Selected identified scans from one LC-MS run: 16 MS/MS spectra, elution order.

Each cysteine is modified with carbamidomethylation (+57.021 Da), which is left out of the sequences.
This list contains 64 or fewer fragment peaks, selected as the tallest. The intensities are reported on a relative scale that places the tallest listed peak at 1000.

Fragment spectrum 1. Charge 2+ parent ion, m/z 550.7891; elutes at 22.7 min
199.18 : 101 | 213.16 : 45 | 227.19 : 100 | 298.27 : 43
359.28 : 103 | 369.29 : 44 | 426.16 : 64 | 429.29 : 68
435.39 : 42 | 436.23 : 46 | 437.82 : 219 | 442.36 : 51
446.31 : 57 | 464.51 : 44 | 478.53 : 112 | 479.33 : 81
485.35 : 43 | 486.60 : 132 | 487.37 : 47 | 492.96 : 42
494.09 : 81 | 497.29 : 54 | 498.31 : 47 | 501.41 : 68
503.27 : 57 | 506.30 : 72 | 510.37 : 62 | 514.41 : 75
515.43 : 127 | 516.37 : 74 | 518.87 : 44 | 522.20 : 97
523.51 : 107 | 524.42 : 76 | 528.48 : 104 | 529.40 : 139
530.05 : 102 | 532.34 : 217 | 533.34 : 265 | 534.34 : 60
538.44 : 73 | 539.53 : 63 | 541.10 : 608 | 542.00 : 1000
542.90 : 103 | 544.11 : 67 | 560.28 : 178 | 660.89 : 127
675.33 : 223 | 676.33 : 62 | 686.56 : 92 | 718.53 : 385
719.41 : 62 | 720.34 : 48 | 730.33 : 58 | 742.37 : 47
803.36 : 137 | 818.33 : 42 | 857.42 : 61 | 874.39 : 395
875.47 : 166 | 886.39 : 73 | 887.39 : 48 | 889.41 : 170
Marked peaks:
359.28  y_3
446.31  y_4
503.27  y_5
560.28  y_6
675.33  y_7
803.36  y_8
874.39  y_9
437.82  y_9++
227.19  b_2
298.27  b_3
742.37  b_8
857.42  y_9-NH3
199.18  a_2
542.00  p-H2O++
676.33  y_7 isotope
875.47  y_9 isotope
Peptide call: ILAQDGGSPSR - secure, 99%
Calculated mass: 1099.5622 Da | Stretches of unproven order: P9-R11

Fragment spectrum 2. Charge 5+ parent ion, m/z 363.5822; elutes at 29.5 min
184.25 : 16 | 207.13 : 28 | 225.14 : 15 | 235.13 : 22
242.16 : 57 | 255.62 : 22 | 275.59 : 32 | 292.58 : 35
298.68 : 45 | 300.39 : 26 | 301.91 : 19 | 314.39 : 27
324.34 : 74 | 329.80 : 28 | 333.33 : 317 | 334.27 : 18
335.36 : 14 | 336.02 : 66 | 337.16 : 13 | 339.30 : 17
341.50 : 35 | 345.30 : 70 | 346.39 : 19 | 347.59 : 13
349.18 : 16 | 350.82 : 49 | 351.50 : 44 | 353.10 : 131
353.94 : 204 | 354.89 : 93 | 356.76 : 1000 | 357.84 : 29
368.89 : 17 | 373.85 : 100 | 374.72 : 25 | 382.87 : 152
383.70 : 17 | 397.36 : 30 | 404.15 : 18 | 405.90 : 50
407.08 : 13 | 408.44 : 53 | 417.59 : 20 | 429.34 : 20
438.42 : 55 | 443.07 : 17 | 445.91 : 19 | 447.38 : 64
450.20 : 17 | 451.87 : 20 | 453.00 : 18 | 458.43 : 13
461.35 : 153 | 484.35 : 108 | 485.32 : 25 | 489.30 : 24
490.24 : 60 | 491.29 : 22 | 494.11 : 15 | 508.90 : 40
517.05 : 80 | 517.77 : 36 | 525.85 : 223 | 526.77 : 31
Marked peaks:
333.33  y_5++
382.87  y_6++
461.35  b_8++
525.85  b_9++
Peptide call: ALKDHLDQEVDHHEK - probable, 90%
Calculated mass: 1812.8755 Da | Stretches of unproven order: A1-Q8, D11-K15

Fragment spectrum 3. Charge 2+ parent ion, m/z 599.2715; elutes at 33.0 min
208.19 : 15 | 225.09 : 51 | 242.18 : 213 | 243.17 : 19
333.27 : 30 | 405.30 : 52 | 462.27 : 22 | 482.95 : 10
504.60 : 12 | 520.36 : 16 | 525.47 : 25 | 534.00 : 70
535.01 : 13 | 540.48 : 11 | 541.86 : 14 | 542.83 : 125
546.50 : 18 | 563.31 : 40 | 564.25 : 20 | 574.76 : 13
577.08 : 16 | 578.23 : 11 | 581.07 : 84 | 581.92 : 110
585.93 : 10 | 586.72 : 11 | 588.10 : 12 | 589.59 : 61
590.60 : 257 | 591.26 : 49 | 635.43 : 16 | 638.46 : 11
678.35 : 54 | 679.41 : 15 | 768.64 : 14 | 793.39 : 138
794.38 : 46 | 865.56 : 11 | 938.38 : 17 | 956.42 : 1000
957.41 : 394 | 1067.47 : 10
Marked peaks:
333.27  y_3
462.27  y_4
563.31  y_5
678.35  y_6
793.39  y_7
956.42  y_8
542.83  y_9++
242.18  b_2
405.30  b_3
534.00  y_9-H2O++
225.09  b_2-NH3
590.60  p-H2O++
564.25  y_5 isotope
679.41  y_6 isotope
794.38  y_7 isotope
957.41  y_8 isotope
Peptide call: IQYDDTEGTR - secure, 99%
Calculated mass: 1196.5309 Da | Stretches of unproven order: G8-R10

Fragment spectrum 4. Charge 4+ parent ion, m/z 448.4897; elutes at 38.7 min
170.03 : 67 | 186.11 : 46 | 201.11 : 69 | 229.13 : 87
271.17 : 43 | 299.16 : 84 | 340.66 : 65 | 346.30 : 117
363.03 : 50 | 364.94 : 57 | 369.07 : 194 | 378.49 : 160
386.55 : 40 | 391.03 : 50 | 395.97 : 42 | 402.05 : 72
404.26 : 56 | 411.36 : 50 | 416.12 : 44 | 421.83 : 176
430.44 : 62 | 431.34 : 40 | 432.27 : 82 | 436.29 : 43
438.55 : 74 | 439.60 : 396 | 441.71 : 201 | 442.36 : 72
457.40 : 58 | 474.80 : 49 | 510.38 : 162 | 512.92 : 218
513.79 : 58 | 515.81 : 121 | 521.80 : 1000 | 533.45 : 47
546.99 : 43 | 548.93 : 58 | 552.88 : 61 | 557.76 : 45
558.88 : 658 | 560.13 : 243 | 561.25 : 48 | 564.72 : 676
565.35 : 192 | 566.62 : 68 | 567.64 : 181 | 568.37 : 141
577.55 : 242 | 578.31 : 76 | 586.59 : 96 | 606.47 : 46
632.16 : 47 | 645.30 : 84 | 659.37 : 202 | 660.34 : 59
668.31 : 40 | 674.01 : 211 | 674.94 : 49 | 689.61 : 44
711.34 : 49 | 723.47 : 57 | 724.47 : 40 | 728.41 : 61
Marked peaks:
346.30  y_3
659.37  y_6
567.64  y_11++
421.83  y_12+++
521.80  y_15+++
564.72  y_16+++
229.13  b_2
378.49  b_11+++
674.01  b_13++
201.11  a_2
510.38  b_10++ or y_10-H2O++
660.34  y_6 isotope
Peptide call: VENADKPGHAIVDVAQK - secure, 99%
Calculated mass: 1789.9323 Da | Stretches of unproven order: N3-D5, P7-I11, V12-D13, A15-K17

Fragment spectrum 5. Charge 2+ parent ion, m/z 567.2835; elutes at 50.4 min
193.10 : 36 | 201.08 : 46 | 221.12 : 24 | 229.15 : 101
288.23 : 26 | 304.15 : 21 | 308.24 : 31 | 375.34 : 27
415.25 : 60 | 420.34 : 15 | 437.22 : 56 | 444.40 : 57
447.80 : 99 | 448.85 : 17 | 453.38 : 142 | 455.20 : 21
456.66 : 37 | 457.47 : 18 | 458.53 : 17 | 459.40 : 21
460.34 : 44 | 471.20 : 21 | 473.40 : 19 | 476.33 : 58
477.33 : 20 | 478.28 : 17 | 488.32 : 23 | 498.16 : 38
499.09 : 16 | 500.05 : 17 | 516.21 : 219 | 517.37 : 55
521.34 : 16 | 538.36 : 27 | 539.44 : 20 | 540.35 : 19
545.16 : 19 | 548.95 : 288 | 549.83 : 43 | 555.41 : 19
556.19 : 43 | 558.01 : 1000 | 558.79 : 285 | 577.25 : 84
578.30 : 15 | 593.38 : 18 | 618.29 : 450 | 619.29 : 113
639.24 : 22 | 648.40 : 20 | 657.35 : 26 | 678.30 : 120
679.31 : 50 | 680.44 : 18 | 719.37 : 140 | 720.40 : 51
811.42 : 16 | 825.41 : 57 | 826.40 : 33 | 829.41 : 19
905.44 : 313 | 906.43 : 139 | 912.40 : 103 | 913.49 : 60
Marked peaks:
618.29  y_6
719.37  y_7
905.44  y_8
453.38  y_8++
229.15  b_2
415.25  b_3
516.21  b_4
498.16  b_4-H2O
201.08  a_2
488.32  a_4
558.01  p-H2O++
499.09  b_4-H2O isotope
517.37  b_4 isotope
619.29  y_6 isotope
720.40  y_7 isotope
906.43  y_8 isotope
Peptide call: VEWTPTSTGR - secure, 99%
Calculated mass: 1132.5513 Da | Stretches of unproven order: V1-E2, P5-R10

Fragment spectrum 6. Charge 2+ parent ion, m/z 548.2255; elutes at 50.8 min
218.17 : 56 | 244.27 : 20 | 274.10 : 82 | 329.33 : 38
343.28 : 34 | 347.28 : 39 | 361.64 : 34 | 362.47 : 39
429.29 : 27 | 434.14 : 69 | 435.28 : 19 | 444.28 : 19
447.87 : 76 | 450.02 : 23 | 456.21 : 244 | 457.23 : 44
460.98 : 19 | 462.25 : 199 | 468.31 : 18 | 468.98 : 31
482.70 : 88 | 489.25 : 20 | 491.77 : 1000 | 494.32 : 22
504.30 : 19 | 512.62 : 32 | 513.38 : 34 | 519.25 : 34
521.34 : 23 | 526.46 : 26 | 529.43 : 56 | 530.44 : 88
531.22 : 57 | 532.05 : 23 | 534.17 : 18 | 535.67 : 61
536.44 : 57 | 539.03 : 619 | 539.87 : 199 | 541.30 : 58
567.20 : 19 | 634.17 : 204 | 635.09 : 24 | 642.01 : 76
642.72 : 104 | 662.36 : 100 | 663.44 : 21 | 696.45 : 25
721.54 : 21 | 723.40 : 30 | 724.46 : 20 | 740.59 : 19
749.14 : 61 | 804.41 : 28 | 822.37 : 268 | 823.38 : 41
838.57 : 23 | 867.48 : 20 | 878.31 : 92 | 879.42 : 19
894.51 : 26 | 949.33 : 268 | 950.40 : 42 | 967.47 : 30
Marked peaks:
218.17  y_2
347.28  y_3
462.25  y_4
662.36  y_6
822.37  y_7
491.77  y_8++
274.10  b_2
434.14  b_3
634.17  b_5
878.31  b_7
949.33  b_8
804.41  y_7-H2O
482.70  y_8-H2O++
519.25  a_4
539.03  p-H2O++
435.28  b_3 isotope
635.09  b_5 isotope
663.44  y_6 isotope
823.38  y_7 isotope
879.42  b_7 isotope
950.40  b_8 isotope
Peptide call: (+42.01)-ACCLSDEAK - secure, 99%
Calculated mass: 1094.4372 Da | Stretches of unproven order: L4-S5

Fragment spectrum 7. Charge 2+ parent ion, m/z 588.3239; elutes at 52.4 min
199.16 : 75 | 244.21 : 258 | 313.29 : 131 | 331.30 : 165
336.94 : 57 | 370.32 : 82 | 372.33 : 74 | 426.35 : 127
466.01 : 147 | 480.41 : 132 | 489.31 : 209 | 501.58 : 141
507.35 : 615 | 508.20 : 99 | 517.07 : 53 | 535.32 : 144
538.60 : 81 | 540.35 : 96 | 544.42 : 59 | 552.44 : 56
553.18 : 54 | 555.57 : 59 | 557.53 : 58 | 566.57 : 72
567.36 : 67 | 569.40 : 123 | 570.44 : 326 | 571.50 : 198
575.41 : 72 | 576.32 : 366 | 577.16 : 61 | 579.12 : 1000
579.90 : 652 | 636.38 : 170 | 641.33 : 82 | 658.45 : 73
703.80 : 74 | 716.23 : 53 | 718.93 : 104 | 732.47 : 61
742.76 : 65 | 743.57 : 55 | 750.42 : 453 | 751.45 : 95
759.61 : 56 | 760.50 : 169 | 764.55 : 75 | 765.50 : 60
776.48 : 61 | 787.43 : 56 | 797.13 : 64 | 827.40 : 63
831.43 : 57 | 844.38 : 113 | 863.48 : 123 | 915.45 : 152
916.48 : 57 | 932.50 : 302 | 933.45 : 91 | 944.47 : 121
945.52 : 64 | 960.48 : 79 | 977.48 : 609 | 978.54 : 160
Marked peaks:
244.21  y_2
372.33  y_3
535.32  y_4
636.38  y_5
750.42  y_6
863.48  y_7
977.48  y_8
489.31  y_8++
199.16  b_2
313.29  b_3
426.35  b_4
540.35  b_5
641.33  b_6
932.50  b_8
732.47  y_6-H2O
960.48  y_8-NH3
480.41  y_8-H2O++
787.43  b_7-NH3
915.45  b_8-NH3
776.48  a_7
579.12  p-H2O++
751.45  y_6 isotope
916.48  b_8-NH3 isotope
933.45  b_8 isotope
978.54  y_8 isotope
Peptide call: VVNLNTYQPK - secure, 99%
Calculated mass: 1174.6346 Da | Stretches of unproven order: P9-K10

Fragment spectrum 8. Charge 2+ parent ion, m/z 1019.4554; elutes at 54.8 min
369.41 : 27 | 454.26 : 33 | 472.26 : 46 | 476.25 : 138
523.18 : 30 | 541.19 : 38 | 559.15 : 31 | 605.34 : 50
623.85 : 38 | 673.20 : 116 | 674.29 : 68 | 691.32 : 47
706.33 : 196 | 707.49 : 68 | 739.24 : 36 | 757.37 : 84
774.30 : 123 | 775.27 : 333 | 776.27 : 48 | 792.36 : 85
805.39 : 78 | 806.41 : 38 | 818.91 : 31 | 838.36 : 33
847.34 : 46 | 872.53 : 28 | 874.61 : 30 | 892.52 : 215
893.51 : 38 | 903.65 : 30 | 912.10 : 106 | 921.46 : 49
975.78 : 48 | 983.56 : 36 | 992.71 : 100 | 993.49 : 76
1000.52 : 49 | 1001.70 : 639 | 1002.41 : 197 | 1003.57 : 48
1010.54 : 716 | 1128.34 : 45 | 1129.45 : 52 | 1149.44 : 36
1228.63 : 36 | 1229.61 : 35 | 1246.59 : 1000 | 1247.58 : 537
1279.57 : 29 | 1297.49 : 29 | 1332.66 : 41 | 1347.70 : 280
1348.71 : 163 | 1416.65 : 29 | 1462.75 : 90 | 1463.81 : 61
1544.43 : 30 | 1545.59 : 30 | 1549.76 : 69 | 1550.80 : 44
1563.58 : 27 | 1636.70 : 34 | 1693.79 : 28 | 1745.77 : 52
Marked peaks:
476.25  y_4
605.34  y_5
706.33  y_6
805.39  y_7
892.52  y_8
1246.59  y_11
623.85  y_11++
1347.70  y_12
1462.75  y_13
1549.76  y_14
1636.70  y_15
818.91  y_15++
1693.79  y_16
847.34  y_16++
912.10  y_17++
691.32  b_7
792.36  b_8
1332.66  b_13
1228.63  y_11-H2O
472.26  b_5-NH3
559.15  b_6-NH3
673.20  b_7-H2O
774.30  b_8-H2O
1000.52  b_10-NH3
1129.45  b_11-NH3
1416.65  b_14-NH3
1745.77  b_17-NH3
775.27  b_8-NH3 or y_14++
1010.54  p-H2O++
707.49  y_6 isotope
806.41  y_7 isotope
893.51  y_8 isotope
1247.58  y_11 isotope
1348.71  y_12 isotope
1463.81  y_13 isotope
1550.80  y_14 isotope
Peptide call: QSEGSSDTPQESVTETVEK - secure, 99%
Calculated mass: 2036.9022 Da | Stretches of unproven order: Q1-S2, P9-E11, T16-K19

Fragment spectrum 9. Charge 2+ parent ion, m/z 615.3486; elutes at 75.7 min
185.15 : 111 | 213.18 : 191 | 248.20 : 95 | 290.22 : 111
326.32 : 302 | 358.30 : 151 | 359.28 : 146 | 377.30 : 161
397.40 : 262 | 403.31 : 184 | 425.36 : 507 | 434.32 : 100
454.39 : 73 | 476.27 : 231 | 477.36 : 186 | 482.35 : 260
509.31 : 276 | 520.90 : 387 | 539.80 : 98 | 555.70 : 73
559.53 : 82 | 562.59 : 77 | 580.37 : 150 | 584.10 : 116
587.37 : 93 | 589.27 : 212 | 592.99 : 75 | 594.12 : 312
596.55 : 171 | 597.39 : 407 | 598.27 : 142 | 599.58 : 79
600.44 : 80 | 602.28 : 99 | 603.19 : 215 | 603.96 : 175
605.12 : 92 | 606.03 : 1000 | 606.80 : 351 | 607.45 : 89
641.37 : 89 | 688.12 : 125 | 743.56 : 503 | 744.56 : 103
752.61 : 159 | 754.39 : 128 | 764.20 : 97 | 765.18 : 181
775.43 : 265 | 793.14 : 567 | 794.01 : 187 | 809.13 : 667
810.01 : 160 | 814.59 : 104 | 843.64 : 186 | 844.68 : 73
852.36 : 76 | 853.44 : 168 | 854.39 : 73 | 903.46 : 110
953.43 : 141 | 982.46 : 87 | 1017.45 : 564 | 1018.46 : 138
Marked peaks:
248.20  y_2
377.30  y_3
476.27  y_4
589.27  y_5
775.43  y_6
903.46  y_7
1017.45  y_8
509.31  y_8++
213.18  b_2
641.37  b_5
754.39  b_6
853.44  b_7
982.46  b_8
185.15  a_2
606.03  p-H2O++
854.39  b_7 isotope
1018.46  y_8 isotope
Peptide call: IVNQWIVETK - secure, 99%
Calculated mass: 1228.6816 Da | Stretches of unproven order: I1-V2, T9-K10

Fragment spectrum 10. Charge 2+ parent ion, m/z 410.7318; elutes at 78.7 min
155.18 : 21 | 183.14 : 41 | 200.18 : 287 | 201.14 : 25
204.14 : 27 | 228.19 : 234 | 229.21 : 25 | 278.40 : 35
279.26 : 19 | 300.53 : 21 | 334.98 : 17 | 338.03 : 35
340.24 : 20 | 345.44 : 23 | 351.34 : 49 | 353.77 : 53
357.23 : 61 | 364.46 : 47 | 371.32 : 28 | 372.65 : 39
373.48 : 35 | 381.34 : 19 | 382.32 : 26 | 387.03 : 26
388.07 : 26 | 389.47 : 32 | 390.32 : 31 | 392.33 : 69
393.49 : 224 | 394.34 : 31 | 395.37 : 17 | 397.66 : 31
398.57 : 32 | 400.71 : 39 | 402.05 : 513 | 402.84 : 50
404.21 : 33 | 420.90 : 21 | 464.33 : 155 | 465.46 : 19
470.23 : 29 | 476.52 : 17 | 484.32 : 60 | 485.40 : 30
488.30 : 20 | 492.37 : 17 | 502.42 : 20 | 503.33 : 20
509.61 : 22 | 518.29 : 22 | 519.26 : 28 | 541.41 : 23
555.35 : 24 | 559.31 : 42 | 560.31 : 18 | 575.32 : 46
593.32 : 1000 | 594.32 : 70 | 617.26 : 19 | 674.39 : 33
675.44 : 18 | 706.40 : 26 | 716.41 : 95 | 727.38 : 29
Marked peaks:
204.14  y_2
351.34  y_3
464.33  y_4
593.32  y_5
706.40  y_6
228.19  b_2
357.23  b_3
470.23  b_4
674.39  b_6
575.32  y_5-H2O
340.24  b_3-NH3
200.18  a_2
402.05  p-H2O++
465.46  y_4 isotope
594.32  y_5 isotope
675.44  b_6 isotope
Peptide call: NLELFGK - secure, 99%
Calculated mass: 819.4491 Da | Stretches of unproven order: none

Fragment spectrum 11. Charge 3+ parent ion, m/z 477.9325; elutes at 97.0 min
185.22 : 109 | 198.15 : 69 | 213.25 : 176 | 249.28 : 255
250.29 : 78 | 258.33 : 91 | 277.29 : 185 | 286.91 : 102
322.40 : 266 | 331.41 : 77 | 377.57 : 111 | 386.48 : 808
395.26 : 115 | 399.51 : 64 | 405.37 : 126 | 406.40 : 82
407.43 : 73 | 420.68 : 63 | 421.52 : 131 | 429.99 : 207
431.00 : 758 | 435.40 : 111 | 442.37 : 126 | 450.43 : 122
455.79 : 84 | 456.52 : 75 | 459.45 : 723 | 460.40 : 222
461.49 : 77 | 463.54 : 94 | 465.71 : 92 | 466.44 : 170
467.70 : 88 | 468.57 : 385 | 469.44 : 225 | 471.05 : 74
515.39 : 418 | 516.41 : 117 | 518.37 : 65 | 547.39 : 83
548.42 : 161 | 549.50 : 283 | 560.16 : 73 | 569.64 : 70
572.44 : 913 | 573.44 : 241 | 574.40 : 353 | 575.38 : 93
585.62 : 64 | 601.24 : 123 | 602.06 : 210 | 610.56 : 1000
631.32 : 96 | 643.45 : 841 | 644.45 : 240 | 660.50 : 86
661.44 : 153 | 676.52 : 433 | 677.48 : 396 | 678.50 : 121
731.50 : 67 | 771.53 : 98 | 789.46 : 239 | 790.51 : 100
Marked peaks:
515.39  y_5
258.33  y_5++
572.44  y_6
286.91  y_6++
322.40  y_7++
771.53  y_8
386.48  y_8++
429.99  y_9++
610.56  y_12++
213.25  b_2
574.40  b_5
661.44  b_6
789.46  b_7
395.26  b_7++
431.00  b_8++
459.45  b_9++
450.43  b_9-H2O++
185.22  a_2
643.45  y_7 or b_13++
516.41  y_5 isotope
573.44  y_6 isotope
575.38  b_5 isotope
790.51  b_7 isotope
Peptide call: LVFDVSQAGPGTLK - probable, 90%
Calculated mass: 1430.7769 Da | Stretches of unproven order: L1-V2, F3-V5, P10-K14

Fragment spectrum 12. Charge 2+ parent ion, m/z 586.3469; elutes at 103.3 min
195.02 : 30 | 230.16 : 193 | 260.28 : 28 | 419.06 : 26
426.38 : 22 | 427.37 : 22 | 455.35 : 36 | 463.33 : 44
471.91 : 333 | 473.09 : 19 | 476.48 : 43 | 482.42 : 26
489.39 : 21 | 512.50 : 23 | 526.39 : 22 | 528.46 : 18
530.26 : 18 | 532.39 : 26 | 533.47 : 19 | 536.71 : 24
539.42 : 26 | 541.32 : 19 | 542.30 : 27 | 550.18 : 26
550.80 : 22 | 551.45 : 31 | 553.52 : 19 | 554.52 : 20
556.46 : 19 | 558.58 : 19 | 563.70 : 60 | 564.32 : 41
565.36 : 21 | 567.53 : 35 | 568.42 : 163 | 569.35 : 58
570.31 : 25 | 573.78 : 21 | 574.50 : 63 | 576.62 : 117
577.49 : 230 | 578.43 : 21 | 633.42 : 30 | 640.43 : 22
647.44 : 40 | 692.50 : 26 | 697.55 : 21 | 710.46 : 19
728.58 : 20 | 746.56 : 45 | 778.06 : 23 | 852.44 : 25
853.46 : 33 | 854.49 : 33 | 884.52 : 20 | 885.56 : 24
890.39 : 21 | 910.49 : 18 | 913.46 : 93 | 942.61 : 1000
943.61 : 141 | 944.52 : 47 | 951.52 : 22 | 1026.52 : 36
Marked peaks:
532.39  y_4
633.42  y_5
746.56  y_6
942.61  y_8
471.91  y_8++
230.16  b_2
426.38  b_4
539.42  b_5
640.43  b_6
884.52  b_8
728.58  y_6-H2O
577.49  p-H2O++
943.61  y_8 isotope
Peptide call: TQPVLTLMLR - secure, 99%
Calculated mass: 1170.6795 Da | Stretches of unproven order: T1-Q2, P3-V4, L7-M8, L9-R10

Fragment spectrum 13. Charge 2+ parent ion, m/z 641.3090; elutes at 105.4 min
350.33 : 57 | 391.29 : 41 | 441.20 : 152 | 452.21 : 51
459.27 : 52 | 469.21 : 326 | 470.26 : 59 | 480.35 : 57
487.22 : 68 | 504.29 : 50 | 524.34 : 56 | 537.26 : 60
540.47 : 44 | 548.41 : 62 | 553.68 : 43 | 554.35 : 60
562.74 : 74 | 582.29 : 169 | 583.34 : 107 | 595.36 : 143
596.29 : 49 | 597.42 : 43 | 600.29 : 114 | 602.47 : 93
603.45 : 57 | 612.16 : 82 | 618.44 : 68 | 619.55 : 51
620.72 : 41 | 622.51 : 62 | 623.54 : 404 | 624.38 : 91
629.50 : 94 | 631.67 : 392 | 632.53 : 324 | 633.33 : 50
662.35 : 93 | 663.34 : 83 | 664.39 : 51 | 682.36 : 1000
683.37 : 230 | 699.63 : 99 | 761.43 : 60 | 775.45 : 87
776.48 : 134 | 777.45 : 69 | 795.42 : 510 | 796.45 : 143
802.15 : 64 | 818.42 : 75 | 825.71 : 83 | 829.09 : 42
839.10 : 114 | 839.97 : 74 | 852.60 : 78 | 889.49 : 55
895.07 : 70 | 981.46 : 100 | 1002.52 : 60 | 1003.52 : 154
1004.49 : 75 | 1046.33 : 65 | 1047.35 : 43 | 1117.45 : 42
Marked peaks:
480.35  y_4
595.36  y_5
682.36  y_6
795.42  y_7
981.46  y_8
548.41  y_9++
487.22  b_4
600.29  b_5
469.21  b_4-H2O
582.29  b_5-H2O
1117.45  b_10-H2O
459.27  a_4
596.29  y_5 isotope
683.37  y_6 isotope
796.45  y_7 isotope
Peptide call: EGNWLSDYVAK - secure, 99%
Calculated mass: 1280.6037 Da | Stretches of unproven order: E1-G2, Y8-K11

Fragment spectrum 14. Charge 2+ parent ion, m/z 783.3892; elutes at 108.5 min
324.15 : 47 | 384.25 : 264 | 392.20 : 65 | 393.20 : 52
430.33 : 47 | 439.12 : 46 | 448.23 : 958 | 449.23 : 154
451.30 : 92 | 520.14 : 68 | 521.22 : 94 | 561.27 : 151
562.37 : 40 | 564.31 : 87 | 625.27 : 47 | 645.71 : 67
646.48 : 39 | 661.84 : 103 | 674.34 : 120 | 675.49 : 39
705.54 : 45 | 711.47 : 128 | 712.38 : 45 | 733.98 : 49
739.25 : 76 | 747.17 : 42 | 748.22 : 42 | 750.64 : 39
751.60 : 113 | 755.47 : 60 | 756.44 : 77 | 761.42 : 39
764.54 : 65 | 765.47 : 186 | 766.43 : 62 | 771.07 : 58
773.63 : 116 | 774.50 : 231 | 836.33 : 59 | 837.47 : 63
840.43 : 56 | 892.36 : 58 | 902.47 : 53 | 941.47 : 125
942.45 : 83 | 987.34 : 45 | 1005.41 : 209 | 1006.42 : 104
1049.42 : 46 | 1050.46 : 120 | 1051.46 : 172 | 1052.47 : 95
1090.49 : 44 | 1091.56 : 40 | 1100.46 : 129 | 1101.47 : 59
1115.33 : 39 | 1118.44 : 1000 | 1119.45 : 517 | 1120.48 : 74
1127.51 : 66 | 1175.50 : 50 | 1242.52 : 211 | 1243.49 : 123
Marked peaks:
448.23  y_4
561.27  y_5
674.34  y_6
773.63  y_7
902.47  y_8
892.36  b_8
1005.41  b_9
1118.44  b_10
756.44  y_7-NH3
987.34  b_9-H2O
1100.46  b_10-H2O
1090.49  a_10
774.50  p-H2O++
449.23  y_4 isotope
562.37  y_5 isotope
675.49  y_6 isotope
1006.42  b_9 isotope
Peptide call: FGLEGCEVLIPGM(+15.99)K - secure, 98%
Calculated mass: 1564.7629 Da | Stretches of unproven order: F1-C6, P11-K14

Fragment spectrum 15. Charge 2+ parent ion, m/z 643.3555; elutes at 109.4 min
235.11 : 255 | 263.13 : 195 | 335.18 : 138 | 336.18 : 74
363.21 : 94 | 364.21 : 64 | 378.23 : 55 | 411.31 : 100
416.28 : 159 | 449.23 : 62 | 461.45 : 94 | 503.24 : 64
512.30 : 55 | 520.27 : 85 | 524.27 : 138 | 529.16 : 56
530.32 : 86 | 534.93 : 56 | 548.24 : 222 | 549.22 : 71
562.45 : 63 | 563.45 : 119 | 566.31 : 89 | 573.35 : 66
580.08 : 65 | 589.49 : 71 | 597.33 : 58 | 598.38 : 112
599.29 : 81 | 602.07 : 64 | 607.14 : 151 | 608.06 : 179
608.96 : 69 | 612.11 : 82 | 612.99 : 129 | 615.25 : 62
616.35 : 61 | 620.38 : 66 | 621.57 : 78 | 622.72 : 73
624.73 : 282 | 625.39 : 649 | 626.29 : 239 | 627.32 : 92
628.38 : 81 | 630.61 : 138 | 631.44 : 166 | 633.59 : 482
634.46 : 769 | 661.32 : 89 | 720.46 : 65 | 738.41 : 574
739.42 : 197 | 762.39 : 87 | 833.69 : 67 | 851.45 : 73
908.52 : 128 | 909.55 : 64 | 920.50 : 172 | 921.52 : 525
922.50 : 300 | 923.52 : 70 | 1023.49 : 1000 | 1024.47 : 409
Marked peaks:
411.31  y_3
524.27  y_4
625.39  y_5
738.41  y_6
851.45  y_7
908.52  y_8
1023.49  y_9
512.30  y_9++
263.13  b_2
378.23  b_3
548.24  b_5
661.32  b_6
762.39  b_7
720.46  y_6-H2O
530.32  b_5-H2O
235.11  a_2
520.27  a_5
634.46  p-H2O++
549.22  b_5 isotope
626.29  y_5 isotope
739.42  y_6 isotope
909.55  y_8 isotope
1024.47  y_9 isotope
Peptide call: YVDGLLTLTYK - secure, 99%
Calculated mass: 1284.6966 Da | Stretches of unproven order: Y1-V2, T9-K11

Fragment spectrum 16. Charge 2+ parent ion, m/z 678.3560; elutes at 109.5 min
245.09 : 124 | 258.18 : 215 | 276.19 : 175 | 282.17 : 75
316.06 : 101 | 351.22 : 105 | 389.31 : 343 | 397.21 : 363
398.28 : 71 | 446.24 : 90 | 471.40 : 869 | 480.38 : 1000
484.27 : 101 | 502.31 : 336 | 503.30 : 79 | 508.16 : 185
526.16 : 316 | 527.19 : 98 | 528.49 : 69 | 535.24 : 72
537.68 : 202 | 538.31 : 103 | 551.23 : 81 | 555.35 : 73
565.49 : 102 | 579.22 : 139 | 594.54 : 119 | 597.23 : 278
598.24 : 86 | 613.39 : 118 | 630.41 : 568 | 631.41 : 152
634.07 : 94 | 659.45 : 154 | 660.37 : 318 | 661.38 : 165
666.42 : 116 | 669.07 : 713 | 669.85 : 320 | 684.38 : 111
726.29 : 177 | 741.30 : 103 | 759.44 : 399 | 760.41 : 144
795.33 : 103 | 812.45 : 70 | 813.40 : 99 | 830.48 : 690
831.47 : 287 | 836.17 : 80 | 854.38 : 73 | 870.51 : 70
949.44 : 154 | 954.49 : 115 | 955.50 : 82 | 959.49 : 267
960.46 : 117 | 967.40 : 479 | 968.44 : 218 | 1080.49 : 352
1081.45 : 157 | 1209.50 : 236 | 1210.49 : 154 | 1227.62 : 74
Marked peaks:
276.19  y_2
389.31  y_3
502.31  y_4
630.41  y_5
759.44  y_6
830.48  y_7
959.49  y_8
480.38  y_8++
537.68  y_9++
594.54  y_10++
282.17  b_3
397.21  b_4
526.16  b_5
597.23  b_6
726.29  b_7
854.38  b_8
967.40  b_9
1080.49  b_10
1209.50  b_11
258.18  y_2-H2O
613.39  y_5-NH3
812.45  y_7-H2O
813.40  y_7-NH3
1227.62  y_11-NH3
508.16  b_5-H2O
579.22  b_6-H2O
949.44  b_9-H2O
484.27  y_4-H2O or b_9++
669.07  p-H2O++
398.28  b_4 isotope
503.30  y_4 isotope
527.19  b_5 isotope
598.24  b_6 isotope
631.41  y_5 isotope
760.41  y_6 isotope
831.47  y_7 isotope
960.46  y_8 isotope
968.44  b_9 isotope
1081.45  b_10 isotope
1210.49  b_11 isotope
Peptide call: (-17.03)-QGLDEAEKILEK - secure, 99%
Calculated mass: 1354.6980 Da | Stretches of unproven order: Q1-G2

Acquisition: The sample comes from Magallana gigas. The study asks how hypoxia-reoxygenation stress changes mitochondrial function and the mitochondrial proteome and phosphoproteome of the hypoxia-tolerant Pacific oyster. Gill mitochondria from oysters exposed to normoxia (control), 24 h hypoxia, or hypoxia followed by 1 h reoxygenation were analysed. Total mitochondrial proteome (n=3 per condition) and phosphoprotein-enriched fractions (n=5 per condition) were measured. Experimental condition: material: gill mitochondria; extract: phosphoprotein-enriched mitochondrial proteins. Peptides were produced with trypsin as the protease. MS/MS fragmentation: CID. Low-resolution MS/MS; allow 0.5 m/z on fragment masses.